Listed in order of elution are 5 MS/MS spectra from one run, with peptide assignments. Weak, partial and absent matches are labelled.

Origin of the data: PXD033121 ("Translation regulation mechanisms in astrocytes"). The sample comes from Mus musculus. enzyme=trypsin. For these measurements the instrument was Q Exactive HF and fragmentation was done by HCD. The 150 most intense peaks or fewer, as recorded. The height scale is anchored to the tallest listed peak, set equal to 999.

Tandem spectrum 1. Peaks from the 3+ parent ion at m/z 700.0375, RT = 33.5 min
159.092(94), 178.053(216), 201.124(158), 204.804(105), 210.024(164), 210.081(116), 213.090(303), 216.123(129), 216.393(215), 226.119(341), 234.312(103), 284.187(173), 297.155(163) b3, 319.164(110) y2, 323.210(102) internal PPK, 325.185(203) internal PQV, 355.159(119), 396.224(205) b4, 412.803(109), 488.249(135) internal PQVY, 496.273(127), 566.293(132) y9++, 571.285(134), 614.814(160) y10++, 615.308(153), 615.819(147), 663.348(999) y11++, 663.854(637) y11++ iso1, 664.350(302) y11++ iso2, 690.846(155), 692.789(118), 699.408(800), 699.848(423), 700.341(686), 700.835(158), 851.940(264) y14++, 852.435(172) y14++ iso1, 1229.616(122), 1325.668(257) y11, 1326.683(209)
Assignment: APQVYTIPPPKEQMAKD(+57.02)K (30%); alternatively anything else (70%)

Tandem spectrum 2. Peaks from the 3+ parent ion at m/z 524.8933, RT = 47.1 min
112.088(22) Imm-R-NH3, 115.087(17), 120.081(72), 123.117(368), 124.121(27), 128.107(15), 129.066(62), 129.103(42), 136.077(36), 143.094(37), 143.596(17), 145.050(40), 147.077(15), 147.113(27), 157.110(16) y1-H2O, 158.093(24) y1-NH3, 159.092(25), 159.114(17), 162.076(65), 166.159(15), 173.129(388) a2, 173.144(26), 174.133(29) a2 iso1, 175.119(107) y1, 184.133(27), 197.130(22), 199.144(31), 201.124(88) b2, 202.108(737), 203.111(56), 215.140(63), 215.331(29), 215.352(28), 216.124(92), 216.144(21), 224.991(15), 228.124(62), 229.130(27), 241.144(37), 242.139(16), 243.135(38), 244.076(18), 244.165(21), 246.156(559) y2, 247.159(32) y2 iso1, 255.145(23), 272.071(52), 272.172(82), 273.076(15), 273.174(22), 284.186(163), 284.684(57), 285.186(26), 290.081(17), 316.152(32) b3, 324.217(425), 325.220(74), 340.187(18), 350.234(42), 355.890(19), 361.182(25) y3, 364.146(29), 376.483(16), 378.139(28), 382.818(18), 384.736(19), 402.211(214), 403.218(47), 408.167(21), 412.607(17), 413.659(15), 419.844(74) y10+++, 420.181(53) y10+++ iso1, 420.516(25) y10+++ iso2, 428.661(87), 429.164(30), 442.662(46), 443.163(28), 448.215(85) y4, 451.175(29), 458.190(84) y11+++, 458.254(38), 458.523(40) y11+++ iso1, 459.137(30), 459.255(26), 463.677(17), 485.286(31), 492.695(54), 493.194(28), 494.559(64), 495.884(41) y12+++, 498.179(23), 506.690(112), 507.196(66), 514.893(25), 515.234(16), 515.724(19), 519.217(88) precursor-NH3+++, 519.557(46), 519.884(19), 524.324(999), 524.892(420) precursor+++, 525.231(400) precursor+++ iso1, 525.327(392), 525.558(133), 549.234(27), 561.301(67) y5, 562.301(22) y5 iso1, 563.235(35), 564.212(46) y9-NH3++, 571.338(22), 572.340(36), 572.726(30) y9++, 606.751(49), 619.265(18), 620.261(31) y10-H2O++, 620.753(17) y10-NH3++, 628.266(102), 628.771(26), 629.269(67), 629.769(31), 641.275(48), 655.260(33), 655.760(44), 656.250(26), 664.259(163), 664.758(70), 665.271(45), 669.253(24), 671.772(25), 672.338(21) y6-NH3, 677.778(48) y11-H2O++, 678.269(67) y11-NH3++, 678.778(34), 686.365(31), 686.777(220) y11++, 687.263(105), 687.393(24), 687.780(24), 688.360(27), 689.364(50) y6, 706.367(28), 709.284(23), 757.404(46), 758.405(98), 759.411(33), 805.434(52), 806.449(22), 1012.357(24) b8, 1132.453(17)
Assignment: SLDIQC(+57.02)EQLSDAR and a calcium ion in place of two protons (+37.947 Da), position not fixed by the fragments (90%)

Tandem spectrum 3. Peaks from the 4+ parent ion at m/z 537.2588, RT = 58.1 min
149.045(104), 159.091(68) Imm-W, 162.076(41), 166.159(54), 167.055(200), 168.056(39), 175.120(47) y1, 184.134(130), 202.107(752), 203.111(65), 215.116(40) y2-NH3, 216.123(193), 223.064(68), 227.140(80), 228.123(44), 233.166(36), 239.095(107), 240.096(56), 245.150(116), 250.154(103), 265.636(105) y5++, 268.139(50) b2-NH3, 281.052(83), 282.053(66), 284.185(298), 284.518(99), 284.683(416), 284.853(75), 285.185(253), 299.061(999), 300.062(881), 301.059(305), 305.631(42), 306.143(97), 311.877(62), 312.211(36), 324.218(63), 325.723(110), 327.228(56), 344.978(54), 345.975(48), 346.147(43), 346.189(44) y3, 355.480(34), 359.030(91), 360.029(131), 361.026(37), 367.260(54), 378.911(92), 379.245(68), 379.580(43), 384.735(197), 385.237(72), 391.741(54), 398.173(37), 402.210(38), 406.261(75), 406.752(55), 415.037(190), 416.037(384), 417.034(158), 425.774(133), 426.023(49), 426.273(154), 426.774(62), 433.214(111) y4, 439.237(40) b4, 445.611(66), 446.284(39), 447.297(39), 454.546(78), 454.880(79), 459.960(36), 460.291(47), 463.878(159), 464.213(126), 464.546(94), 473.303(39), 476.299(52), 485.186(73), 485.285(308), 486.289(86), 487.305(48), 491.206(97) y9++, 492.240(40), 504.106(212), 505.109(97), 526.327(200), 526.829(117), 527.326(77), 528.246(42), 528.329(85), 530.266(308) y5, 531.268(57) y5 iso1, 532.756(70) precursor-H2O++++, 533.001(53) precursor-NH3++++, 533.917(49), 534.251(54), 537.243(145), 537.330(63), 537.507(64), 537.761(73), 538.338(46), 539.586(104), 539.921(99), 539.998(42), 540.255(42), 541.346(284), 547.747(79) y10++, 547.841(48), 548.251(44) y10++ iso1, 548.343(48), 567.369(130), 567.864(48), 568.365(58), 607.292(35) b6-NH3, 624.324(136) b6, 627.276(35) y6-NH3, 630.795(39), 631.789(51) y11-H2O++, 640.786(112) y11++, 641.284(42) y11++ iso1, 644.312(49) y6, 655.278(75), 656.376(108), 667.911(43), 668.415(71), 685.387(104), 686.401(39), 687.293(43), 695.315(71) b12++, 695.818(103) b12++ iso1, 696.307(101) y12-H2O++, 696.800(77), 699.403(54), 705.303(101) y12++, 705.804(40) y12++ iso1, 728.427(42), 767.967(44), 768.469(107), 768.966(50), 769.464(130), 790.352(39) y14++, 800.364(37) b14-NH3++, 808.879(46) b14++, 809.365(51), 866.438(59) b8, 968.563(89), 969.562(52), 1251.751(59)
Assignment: QRPGQGLEWIGEINPSNGR plus a calcium ion in place of two protons (+37.947 Da), site not determined (90%)

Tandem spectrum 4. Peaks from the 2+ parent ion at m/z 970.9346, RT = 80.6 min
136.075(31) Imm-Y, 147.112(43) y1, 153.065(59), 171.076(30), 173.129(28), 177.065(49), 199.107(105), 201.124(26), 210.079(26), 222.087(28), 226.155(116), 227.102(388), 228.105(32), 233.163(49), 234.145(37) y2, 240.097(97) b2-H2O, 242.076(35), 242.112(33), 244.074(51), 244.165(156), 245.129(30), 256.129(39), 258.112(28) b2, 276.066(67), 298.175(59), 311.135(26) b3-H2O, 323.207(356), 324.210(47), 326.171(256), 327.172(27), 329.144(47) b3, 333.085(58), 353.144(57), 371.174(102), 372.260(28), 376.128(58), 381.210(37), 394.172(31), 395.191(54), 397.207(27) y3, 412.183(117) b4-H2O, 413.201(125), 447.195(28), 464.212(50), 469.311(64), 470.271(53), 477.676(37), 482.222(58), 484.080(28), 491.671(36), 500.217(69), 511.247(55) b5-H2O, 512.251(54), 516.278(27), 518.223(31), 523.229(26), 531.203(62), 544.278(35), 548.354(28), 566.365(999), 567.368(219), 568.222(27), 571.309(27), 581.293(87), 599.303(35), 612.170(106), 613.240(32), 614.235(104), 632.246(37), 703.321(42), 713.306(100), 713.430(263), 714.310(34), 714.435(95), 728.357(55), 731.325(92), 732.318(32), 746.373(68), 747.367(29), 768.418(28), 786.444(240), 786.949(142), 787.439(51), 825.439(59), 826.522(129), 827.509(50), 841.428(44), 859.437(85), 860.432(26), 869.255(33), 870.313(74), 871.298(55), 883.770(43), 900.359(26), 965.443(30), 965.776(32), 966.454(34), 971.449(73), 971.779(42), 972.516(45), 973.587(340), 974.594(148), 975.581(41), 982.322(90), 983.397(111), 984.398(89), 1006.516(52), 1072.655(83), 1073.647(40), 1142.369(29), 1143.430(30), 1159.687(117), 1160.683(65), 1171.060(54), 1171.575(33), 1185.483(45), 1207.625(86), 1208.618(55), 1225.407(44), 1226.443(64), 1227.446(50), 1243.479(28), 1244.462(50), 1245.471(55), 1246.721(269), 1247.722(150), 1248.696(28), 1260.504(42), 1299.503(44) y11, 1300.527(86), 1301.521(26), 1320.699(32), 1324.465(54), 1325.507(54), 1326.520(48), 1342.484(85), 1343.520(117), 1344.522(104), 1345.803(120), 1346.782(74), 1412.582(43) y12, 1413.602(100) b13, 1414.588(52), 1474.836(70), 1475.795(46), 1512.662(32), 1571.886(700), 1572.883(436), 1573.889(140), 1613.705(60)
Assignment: (+42.01)-NTATVLDSDGSYFMYSK (25%); alternatively anything else (75%)

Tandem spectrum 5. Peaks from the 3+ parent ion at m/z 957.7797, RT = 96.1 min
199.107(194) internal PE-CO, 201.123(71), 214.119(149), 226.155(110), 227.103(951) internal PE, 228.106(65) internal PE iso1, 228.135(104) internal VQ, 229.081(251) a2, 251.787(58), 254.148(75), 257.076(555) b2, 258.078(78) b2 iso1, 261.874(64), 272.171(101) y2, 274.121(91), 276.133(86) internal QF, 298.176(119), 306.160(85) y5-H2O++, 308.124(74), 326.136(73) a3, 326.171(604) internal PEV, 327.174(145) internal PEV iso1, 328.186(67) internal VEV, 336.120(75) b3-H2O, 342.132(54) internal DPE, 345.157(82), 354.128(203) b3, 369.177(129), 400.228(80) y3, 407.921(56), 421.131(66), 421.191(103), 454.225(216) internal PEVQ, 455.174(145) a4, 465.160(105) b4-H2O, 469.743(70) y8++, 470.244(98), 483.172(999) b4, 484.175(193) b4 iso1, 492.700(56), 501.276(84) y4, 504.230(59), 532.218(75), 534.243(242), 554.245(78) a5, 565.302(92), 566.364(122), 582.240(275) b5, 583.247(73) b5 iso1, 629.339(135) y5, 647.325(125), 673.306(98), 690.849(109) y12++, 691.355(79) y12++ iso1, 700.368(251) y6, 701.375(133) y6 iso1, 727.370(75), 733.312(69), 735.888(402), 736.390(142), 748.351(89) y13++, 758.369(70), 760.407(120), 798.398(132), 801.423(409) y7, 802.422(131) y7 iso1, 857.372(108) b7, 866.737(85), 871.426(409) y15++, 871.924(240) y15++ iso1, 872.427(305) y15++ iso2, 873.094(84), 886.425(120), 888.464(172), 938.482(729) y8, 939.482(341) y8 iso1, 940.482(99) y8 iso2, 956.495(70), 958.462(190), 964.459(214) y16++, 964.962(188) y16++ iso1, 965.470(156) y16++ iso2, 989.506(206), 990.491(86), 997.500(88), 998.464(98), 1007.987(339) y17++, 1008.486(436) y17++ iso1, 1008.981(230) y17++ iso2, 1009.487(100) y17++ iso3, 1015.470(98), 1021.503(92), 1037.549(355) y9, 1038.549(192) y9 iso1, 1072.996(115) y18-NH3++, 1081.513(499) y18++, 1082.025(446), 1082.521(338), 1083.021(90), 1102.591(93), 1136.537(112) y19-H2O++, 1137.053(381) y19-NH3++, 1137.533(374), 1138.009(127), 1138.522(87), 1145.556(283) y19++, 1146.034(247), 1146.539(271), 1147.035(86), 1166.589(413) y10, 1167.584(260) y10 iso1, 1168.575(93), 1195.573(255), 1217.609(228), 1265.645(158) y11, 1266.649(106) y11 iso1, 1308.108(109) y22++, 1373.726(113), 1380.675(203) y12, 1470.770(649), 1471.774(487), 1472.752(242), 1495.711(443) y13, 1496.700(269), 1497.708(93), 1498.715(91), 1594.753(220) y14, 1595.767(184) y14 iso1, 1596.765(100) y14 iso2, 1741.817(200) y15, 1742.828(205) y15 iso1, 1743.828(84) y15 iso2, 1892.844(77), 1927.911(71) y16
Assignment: (+26.02)-DDPEVQFSWFVDDVEVHTAQTQPR (80%); alternatively anything else (20%)